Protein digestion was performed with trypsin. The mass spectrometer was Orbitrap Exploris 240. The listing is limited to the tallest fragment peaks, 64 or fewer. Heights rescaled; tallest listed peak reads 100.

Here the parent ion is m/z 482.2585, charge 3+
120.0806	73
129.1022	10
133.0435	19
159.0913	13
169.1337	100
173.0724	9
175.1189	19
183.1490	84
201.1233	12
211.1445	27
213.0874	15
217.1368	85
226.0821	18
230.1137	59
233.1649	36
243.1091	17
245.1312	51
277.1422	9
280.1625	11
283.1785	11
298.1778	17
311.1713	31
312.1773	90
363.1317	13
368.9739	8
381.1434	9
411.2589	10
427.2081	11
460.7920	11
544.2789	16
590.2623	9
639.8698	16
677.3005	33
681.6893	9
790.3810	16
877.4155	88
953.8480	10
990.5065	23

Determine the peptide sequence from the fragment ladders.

The 3+ precursor ion, m/z 482.2585, has neutral mass 1443.754 Da.

y series from the C-terminal end, starting value H2O + H+ (19.018):
y1 175.1189: +156.1011 = R
y2 312.1773: +137.0584 = H
y3 427.2081: +115.0308 = D
y4 590.2623: +163.0542 = Y
y5 677.3005: +87.0382 = S
y6 790.3810: +113.0805 = L/I
y7 877.4155: +87.0345 = S
y8 990.5065: +113.0910 = L/I
From the last y ion to the intact peptide (MH+): 454.25 = an open gap

From these steps alone: (454.25 Da)LSLSYDHR. I and L are not distinguished.

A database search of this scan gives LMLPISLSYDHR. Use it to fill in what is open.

LMLP accounts for the 454.25 gap (calc. 454.261).
Calculated mass 1443.754 Da; observed 1443.754 Da.

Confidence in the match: near certain
Fragment assignments: 312.1773 -> y2, 877.4155 -> y7, 217.1368 -> a2, 183.1490 -> int LP-CO, 245.1312 -> b2, 677.3005 -> y5, 211.1445 -> int LP, 990.5065 -> y8, 175.1189 -> y1, 298.1778 -> int PIS, 544.2789 -> y9 2+, 790.3810 -> y6, 201.1233 -> int IS, 427.2081 -> y3, 411.2589 -> int LPIS, 590.2623 -> y4